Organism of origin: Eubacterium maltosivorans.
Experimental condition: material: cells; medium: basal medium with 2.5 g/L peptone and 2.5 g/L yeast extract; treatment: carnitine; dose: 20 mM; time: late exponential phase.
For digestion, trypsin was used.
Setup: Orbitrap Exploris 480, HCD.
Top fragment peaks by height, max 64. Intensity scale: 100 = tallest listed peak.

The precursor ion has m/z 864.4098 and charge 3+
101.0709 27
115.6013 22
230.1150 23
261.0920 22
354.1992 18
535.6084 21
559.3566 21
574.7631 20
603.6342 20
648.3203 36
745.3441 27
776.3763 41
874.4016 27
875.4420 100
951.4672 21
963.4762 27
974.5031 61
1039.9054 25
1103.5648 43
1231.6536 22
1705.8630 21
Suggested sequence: MEENKLEQEQTQEVVQETEAAK - very likely
Calculated monoisotopic mass: 2590.2068 Da; Share of listed intensity explained: 63%; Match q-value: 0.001; From protein: 4-hydroxy-3-methylbut-2-enyl diphosphate reductase (ispH, A0A2A5TA71); Position in protein: 275-296; Observed mass: 2590.208 Da
Fragment ions: {"y6": 648.3203, "y7": 776.3763, "y8": 875.4420, "y9": 974.5031, "y10": 1103.5648, "b2": 261.0920, "b6": 745.3441, "b7": 874.4016, "internal QT": 230.1150, "imm(Q)": 101.0709}